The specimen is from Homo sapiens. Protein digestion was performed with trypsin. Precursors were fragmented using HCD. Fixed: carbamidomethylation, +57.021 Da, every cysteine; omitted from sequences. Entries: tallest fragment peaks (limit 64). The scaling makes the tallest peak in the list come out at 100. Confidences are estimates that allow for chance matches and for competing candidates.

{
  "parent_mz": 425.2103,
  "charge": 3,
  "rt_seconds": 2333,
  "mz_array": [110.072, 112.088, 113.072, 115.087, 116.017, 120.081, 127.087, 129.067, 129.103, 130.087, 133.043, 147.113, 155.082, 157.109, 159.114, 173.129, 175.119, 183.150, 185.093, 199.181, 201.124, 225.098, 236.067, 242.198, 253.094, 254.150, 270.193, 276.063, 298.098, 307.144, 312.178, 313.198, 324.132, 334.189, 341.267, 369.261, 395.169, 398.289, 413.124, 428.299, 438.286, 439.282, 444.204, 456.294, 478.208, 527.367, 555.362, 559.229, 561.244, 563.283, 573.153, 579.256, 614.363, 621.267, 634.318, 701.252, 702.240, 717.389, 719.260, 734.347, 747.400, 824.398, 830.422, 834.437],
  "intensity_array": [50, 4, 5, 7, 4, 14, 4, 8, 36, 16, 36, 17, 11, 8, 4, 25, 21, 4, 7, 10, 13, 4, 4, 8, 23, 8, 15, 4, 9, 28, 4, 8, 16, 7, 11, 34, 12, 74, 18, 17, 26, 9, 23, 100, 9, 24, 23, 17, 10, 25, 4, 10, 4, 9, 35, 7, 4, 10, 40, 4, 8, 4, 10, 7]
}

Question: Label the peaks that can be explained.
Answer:
147.113	y1 +K
307.144	y2 +C
444.204	y3 +H
559.229	y4 +D
719.260	y5 +C
270.193	b2 +RL
369.261	b3 +V
456.294	b4 +S
555.362	b5 +V
830.422	b7 +CD
129.103	y1-H2O
130.087	y1-NH3
701.252	y5-H2O
702.240	y5-NH3
127.087	b2-NH3(2+)
438.286	b4-H2O
242.198	a2
341.267	a3
428.299	a4
527.367	a5
225.098	DH-CO internal
253.094	DH internal
276.063	CD internal
298.098	HC internal
413.124	CDH internal
573.153	CDHC internal
110.072	H immonium
112.088	R-NH3 immonium
133.043	C(cam) immonium

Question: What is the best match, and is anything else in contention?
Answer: RLVSVCDHCK (high)

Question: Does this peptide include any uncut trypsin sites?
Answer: The chain stayed uncut after R1, which makes 1.

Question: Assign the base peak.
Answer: The peak at m/z 456.294 comes from b4, that is, the first 4 residues (RLVS), charge 1+.

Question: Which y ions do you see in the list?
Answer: y1, y2, y3, y4 and y5.

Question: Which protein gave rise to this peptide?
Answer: Talin rod domain-containing protein 1 (TLNRD1, Q9H1K6), residues 32 to 41.